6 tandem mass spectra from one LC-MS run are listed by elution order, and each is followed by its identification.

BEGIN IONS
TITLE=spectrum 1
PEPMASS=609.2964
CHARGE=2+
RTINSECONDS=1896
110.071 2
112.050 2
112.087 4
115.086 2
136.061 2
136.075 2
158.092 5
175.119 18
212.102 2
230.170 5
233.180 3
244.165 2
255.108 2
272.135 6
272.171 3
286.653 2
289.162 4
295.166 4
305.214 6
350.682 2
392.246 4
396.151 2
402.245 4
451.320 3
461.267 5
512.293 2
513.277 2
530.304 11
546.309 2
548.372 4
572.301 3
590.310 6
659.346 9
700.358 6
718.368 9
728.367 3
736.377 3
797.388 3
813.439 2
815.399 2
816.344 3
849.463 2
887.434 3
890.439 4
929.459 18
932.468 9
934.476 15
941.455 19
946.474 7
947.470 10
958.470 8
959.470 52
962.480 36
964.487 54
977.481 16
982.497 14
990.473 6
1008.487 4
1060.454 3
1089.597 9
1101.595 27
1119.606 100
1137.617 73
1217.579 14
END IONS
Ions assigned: 175.119 y1, 1217.579 precursor, 530.304 y4, 718.368 b4-H3PO4, 659.346 y5, 272.135 y2-NH3, 305.214 intact tag, 590.310 b3-H3PO4, 158.092 y1-NH3, 461.267 b2-H3PO4, 289.162 y2, 112.087 Imm-R-NH3, 392.246 b1, 402.245 y3, 728.367 y6-H3PO4, 816.344 b4, 512.293 y4-H2O, 513.277 y4-NH3
Possible peptides:
* [TMTpro]-SS[Phospho]EQLNR (prob. 90%)
Precursor error: +0.7 ppm
Explained intensity: 17%

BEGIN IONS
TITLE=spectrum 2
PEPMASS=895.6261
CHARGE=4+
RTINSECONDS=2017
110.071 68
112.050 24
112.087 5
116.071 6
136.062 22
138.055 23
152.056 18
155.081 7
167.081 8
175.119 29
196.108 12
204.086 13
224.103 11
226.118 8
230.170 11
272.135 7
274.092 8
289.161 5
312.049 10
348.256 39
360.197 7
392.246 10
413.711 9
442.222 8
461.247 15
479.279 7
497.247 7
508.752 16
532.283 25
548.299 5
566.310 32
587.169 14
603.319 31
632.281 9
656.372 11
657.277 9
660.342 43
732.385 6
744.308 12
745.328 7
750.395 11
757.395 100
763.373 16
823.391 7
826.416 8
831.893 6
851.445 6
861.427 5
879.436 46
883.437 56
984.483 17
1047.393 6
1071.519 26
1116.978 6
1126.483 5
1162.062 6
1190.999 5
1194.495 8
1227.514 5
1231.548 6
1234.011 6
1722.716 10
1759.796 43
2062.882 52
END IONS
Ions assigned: 757.395 y8, 110.071 Imm-H, 883.437 y10-H3PO4, 2062.882 b16, 879.436 b6, 1759.796 b13, 660.342 y7, 566.310 b3, 603.319 y6, 175.119 y1, 1071.519 y12-H3PO4, 532.283 y5, 984.483 y11-H3PO4, 508.752 b7++, 461.247 y4, 750.395 b5, 1722.716 y18-H3PO4, 392.246 b1, 632.281 b9++, 413.711 y9-H3PO4++, 442.222 y10-H3PO4++, 826.416 y9-H3PO4, 226.118 internal PQ, 360.197 y3, 272.135 y2-NH3, 479.279 b2, 155.081 internal PG, 497.247 internal PQRD, 851.445 a6, 1231.548 y13-H3PO4, 1116.978 b18-H2O++, 732.385 b5-H2O, 112.087 Imm-R-NH3, 548.299 b3-H2O, 289.161 y2, 861.427 b6-H2O
Possible peptides:
* [TMTpro]-SSSPSEHSC[Carbamidomethyl]PQRDGMDTSC[Carbamidomethyl]STGS[Phospho]PGAATANR (prob. 99%)
Precursor error: -0.8 ppm
Explained intensity: 70%

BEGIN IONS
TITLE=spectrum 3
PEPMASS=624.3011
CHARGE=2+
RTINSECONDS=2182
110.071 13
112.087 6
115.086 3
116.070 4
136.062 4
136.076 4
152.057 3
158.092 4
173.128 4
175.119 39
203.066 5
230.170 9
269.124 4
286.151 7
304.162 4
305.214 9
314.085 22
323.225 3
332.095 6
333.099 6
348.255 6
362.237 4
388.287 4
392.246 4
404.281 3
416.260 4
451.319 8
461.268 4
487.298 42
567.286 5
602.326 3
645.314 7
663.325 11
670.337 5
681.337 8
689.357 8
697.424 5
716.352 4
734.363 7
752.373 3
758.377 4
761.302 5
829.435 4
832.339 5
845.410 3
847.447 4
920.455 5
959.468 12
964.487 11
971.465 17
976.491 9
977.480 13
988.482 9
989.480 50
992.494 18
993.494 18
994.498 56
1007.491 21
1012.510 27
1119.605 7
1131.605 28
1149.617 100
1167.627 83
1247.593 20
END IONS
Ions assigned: 487.298 y4, 175.119 y1, 1247.593 precursor, 663.325 b4-H3PO4, 305.214 intact tag, 689.357 y6, 286.151 y2-NH3, 734.363 b5-H3PO4, 112.087 Imm-R-NH3, 832.339 b5, 761.302 b4, 758.377 y7-H3PO4, 158.092 y1-NH3, 847.447 b6-H3PO4, 461.268 b2-H3PO4, 416.260 y3, 392.246 b1, 602.326 y5
Possible peptides:
* [TMTpro]-SS[Phospho]SDALQR (prob. 95%)
Precursor error: -0.2 ppm
Explained intensity: 22%

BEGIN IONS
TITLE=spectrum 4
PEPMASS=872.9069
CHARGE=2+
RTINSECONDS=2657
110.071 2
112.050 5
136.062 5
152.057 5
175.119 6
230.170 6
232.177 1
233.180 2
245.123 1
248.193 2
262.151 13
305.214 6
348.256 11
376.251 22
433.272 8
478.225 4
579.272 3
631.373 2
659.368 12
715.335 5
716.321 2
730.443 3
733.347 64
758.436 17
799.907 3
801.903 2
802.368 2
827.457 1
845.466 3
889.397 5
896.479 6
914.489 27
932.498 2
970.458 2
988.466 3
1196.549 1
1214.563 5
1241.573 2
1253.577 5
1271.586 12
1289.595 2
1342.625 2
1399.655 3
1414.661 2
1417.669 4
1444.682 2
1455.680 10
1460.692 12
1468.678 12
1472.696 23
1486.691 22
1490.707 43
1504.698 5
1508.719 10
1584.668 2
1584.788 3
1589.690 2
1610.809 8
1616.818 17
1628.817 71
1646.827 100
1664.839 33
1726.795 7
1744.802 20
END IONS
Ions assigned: 733.347 y7, 914.489 b7-H3PO4, 376.251 b1, 1744.802 precursor, 758.436 b5, 262.151 y2, 659.368 b4, 1271.586 y13-H3PO4, 348.256 a1, 433.272 b2, 175.119 y1, 305.214 intact tag, 715.335 y7-H2O, 889.397 y9-H3PO4, 1214.563 y12-H3PO4, 478.225 y4, 730.443 a5, 988.466 y10-H3PO4, 845.466 b6, 579.272 y5, 802.368 y8-H3PO4, 631.373 a4, 716.321 y7-NH3, 245.123 y2-NH3, 827.457 b6-H2O
Possible peptides:
* [TMTpro]-AGPEVSS[Phospho]PGTSESR (prob. 99%)
Precursor error: -0.5 ppm
Explained intensity: 37%

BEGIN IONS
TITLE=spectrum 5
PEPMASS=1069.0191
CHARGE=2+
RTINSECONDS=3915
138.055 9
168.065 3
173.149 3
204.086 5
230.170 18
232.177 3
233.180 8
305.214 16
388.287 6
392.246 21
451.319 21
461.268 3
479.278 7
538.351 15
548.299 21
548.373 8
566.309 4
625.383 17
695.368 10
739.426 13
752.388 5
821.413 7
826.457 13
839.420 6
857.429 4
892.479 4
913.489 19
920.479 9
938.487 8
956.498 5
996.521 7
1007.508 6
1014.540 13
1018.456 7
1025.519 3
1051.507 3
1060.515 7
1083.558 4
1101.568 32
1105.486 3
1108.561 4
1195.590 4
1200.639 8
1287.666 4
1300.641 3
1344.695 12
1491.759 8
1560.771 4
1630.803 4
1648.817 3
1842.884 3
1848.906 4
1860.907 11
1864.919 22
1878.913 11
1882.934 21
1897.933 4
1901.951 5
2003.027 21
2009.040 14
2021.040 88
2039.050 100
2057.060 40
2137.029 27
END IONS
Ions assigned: 1101.568 y8, 2137.029 precursor, 548.299 b3-H3PO4, 392.246 b1, 451.319 y1, 913.489 y6, 625.383 y3, 305.214 intact tag, 538.351 y2, 1014.540 y7, 826.457 y5, 739.426 y4, 1344.695 y11, 695.368 b4-H3PO4, 1491.759 y12, 938.487 b7-H3PO4, 1200.639 y9, 1018.456 b7-H2O, 479.278 b2, 996.521 y7-H2O, 839.420 b6-H3PO4, 752.388 b5-H3PO4, 1083.558 y8-H2O, 1287.666 y10, 1560.771 y13-H3PO4, 461.268 b2-H2O, 1105.486 b8-H2O, 1300.641 b11-H3PO4, 1025.519 b8-H3PO4
Possible peptides:
* [TMTpro]-SSS[Phospho]FGSVSTSSNSSK[TMTpro] (prob. 98%)
Precursor error: +0.2 ppm
Explained intensity: 41%

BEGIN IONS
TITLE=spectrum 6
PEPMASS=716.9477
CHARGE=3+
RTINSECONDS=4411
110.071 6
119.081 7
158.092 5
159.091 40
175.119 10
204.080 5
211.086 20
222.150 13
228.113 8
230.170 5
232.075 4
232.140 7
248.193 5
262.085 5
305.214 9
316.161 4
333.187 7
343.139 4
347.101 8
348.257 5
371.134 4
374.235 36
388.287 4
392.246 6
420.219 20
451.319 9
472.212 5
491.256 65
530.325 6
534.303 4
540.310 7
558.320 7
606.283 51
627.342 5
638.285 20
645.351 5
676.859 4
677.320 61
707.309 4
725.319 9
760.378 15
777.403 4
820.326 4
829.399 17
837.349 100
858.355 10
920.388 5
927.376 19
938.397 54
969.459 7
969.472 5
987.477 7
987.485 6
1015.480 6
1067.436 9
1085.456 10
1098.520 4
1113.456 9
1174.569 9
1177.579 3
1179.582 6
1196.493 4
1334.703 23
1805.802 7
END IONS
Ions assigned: 837.349 y8, 491.256 y5, 677.320 y7, 938.397 y9, 606.283 y6, 159.091 Imm-W, 638.285 b3-H2O, 420.219 y4, 927.376 b6-H3PO4, 760.378 b5-H3PO4, 175.119 y1, 858.355 b5, 725.319 b4-H2O, 1113.456 b7-H3PO4, 305.214 intact tag, 347.101 internal C[Carbamidomethyl]AD, 333.187 y3, 558.320 b3-H3PO4, 232.140 y2, 204.080 internal C[Carbamidomethyl]A-CO, 472.212 b1, 645.351 b4-H3PO4, 920.388 y9-H2O, 262.085 internal TC[Carbamidomethyl], 158.092 y1-NH3, 820.326 y8-NH3, 316.161 y3-NH3, 232.075 internal C[Carbamidomethyl]A
Possible peptides:
* [TMTpro]-S[Phospho]PSSDS[Phospho]WTC[Carbamidomethyl]ADASTGR (prob. 98%)
Precursor error: +0.9 ppm
Explained intensity: 66%

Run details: Source organism: Rattus norvegicus. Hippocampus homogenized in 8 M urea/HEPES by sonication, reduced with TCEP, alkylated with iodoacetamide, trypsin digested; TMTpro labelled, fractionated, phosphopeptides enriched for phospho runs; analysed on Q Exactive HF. The protein sample was treated with trypsin for digestion. Instrument | Q Exactive HF.